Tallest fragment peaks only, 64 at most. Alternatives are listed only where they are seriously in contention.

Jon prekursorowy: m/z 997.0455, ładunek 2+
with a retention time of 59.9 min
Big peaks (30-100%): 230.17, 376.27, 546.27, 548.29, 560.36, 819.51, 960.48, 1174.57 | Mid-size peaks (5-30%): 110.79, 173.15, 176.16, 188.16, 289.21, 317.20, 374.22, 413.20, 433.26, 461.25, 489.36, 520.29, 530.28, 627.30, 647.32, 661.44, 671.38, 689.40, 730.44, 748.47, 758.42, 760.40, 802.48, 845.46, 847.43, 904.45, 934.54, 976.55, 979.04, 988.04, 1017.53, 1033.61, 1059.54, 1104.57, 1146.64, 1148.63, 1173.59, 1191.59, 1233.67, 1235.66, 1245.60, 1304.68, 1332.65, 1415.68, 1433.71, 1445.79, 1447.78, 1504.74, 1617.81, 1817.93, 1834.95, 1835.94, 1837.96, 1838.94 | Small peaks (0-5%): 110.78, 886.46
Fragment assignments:
- 376.27: y1
- 560.36: y3
- 689.40: y4
- 802.48: y5
- 976.55: y7
- 1146.64: y9
- 1233.67: y10
- 317.20: b1
- 546.27: b3
- 647.32: b4
- 760.40: b5
- 847.43: b6
- 904.45: b7
- 1017.53: b8
- 1104.57: b9
- 1191.59: b10
- 1304.68: b11
- 1433.71: b12
- 1617.81: b14
- 671.38: y4-H2O
- 886.46: b7-H2O
- 1173.59: b10-H2O
- 1174.57: b10-NH3
- 289.21: a1
- 988.04: p-H2O++
- 230.17: intact tag
Possible identities:
  [TMT6plex]-SNDTLSGISSIEPSK[TMT6plex] | 0.99
Calculated monoisotopic mass: 1992.0781 Da | Error: -0.8 ppm | Explained intensity: 55% | Cleavages seen: 12 of 14 | Order taken from the database: N2-D3, P13-S14

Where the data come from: Organisms in this study: Homo sapiens and Mus musculus. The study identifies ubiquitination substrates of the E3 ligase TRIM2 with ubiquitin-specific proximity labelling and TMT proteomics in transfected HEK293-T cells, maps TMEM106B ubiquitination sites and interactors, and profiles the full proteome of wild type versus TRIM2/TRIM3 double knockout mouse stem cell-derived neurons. Conditions of this sample: method: TMT isobaric labelling, high pH reversed-phase fractionation, nanoLC-MS/MS DDA; fraction: fraction 10. The proteins had been digested by trypsin. Fragmentation mode: HCD.